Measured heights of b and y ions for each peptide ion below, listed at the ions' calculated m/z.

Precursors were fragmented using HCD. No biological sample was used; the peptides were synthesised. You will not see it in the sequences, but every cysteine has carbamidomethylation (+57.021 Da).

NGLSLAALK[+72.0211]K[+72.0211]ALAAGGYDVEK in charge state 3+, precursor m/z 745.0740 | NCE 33
(147.113, 15.72) y1
(172.072, 33.52) b2
(276.155, 18.86) y2
(285.156, 56.98) b3
(327.161, 5.87) y5++
(372.188, 14.88) b4
(375.224, 18.49) y3
(485.272, 7.83) b5
(490.251, 14.47) y4
(556.309, 5.53) b6
(570.835, 13.23) b10++
(606.353, 6.01) b11++
(627.346, 14.39) b7
(653.314, 6.27) y5
(710.336, 18.13) y6
(740.430, 12.89) b8
(767.357, 100.00) y7
(838.394, 92.97) y8
(909.431, 99.12) y9
(940.546, 17.36) b9
(1022.515, 42.09) y10
(1093.552, 39.23) y11
(1140.662, 8.78) b10
(1211.699, 10.28) b11
(1293.668, 20.19) y12
(1493.785, 4.88) y13

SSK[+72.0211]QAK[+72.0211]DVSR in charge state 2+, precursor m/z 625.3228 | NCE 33
(175.071, 4.82) b2
(175.119, 9.66) y1
(262.151, 16.38) y2
(361.219, 19.57) y3
(374.203, 1.78) y6++
(375.187, 18.46) b3
(438.233, 1.37) y7++
(476.246, 28.12) y4
(503.246, 3.74) b4
(538.291, 17.30) y8++
(574.283, 3.44) b5
(581.807, 1.06) y9++
(676.362, 38.06) y5
(747.400, 100.00) y6
(774.399, 0.96) b6
(875.458, 78.81) y7
(1075.574, 17.76) y8

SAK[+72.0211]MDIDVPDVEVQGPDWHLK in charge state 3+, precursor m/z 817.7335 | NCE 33
(147.113, 26.81) y1
(159.076, 9.58) b2
(260.197, 17.18) y2
(359.193, 100.00) b3
(397.256, 13.37) y3
(426.722, 4.57) y7++
(583.335, 26.61) y4
(605.260, 7.52) b5
(718.344, 4.93) b6
(760.381, 17.88) y13++
(795.415, 18.04) y6
(833.371, 11.44) b7
(852.436, 61.33) y7
(932.439, 13.76) b8
(980.495, 17.82) y8
(981.484, 13.24) y17++
(1079.563, 29.44) y9
(1208.606, 16.76) y10
(1422.701, 7.23) y12
(1519.754, 56.25) y13

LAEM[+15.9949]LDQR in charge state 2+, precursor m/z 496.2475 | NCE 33
(175.119, 55.66) y1
(185.128, 27.95) b2
(266.148, 2.36) y4++
(303.178, 66.36) y2
(314.171, 6.00) b3
(404.187, 2.33) y6++
(418.204, 19.43) y3
(461.206, 3.01) b4
(531.289, 26.71) y4
(574.291, 2.51) b5
(678.324, 22.60) y5
(689.317, 3.59) b6
(807.367, 29.96) y6
(878.404, 100.00) y7

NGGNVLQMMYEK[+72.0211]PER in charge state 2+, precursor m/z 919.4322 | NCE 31
(172.072, 37.74) b2
(175.119, 80.47) y1
(229.093, 44.38) b3
(304.162, 4.40) y2
(343.136, 87.99) b4
(401.214, 96.68) y3
(442.204, 82.37) b5
(555.289, 18.10) b6
(601.330, 62.55) y4
(683.347, 8.44) b7
(730.373, 36.04) y5
(805.389, 25.78) y12++
(814.388, 9.45) b8
(862.411, 2.69) y14++
(893.436, 56.05) y6
(945.428, 4.99) b9
(1024.477, 64.75) y7
(1108.491, 4.68) b10
(1155.517, 67.87) y8
(1237.534, 0.50) b11
(1283.576, 100.00) y9
(1396.660, 86.96) y10
(1495.728, 14.53) y11
(1609.771, 3.27) y12

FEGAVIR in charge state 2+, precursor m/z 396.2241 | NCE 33
(175.119, 28.17) y1
(229.658, 0.15) y4++
(277.118, 7.95) b2
(288.203, 7.84) y2
(334.140, 3.34) b3
(387.271, 7.27) y3
(405.177, 0.25) b4
(458.309, 5.39) y4
(515.330, 100.00) y5
(644.373, 40.77) y6

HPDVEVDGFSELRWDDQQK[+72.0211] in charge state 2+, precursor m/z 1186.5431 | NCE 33
(110.071, 7.07) H immonium
(449.214, 67.09) b4
(578.257, 100.00) b5
(891.384, 7.12) y6
(1794.829, 17.07) y14

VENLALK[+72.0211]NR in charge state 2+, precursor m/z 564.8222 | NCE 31
(175.119, 88.28) y1
(229.118, 100.00) b2
(343.161, 55.32) b3
(393.745, 1.30) y6++
(450.767, 4.26) y7++
(456.245, 12.43) b4
(489.278, 30.66) y3
(527.282, 1.47) b5
(602.362, 72.90) y4
(673.399, 61.96) y5
(786.483, 6.22) y6
(900.526, 55.13) y7
(1029.569, 23.71) y8